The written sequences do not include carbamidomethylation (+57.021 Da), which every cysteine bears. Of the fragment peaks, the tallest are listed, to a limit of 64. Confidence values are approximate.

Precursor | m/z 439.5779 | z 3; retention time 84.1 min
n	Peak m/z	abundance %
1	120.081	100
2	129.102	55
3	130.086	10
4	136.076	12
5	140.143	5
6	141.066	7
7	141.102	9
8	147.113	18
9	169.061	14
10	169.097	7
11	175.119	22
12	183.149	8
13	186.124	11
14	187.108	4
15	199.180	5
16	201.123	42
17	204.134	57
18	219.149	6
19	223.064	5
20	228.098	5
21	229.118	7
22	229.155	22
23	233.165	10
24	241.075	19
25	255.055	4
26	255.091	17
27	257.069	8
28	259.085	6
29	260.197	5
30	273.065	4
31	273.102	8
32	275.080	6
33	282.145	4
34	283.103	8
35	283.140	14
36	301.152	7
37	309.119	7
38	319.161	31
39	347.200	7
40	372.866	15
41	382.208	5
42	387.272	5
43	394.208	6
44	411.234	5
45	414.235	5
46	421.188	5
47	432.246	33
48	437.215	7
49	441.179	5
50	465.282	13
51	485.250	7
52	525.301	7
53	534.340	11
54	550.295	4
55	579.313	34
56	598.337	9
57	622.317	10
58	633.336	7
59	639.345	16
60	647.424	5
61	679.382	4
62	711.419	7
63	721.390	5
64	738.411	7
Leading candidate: DLKPANVFLDGK
Match confidence: 99%
Alternative assignments: none in contention
Molecular formula: C60H97N15O18
Intensity explained: 60%
Cleavages seen: 8 of 11
From protein: Serine/threonine-protein kinase Nek2 (NEK2, P51955)
Protein positions: 141-152
Taxon: Homo sapiens
Precursor neutral mass: 1315.712 Da
Order not fixed by the main ion series: D1-L2, K3-A5
Annotation:
- 147.11: y1
- 204.13: y2
- 319.16: y3
- 432.25: y4
- 579.31: y5
- 229.12: b2
- 525.30: b5
- 639.35: b6
- 738.41: b7
- 129.10: y1-H2O
- 130.09: y1-NH3
- 186.12: y2-H2O
- 187.11: y2-NH3
- 301.15: y3-H2O
- 414.24: y4-H2O
- 622.32: b6-NH3
- 721.39: b7-NH3
- 201.12: a2
- 141.10: int(PA-CO)
- 169.10: int(PA)
- 283.14: int(PAN)
- 382.21: int(PANV)
- 411.23: int(KPAN)
- 120.08: F immonium

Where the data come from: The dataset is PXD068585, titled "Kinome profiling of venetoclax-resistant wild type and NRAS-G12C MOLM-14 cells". The sample was sourced from Homo sapiens. Sample details: strain: MOLM-14; material: cells; genotype: NRAS G12C; extract: multiplexed kinase inhibitor bead enrichment. Peptides were generated by digestion with trypsin. Which instrument and fragmentation? Q Exactive HF and HCD.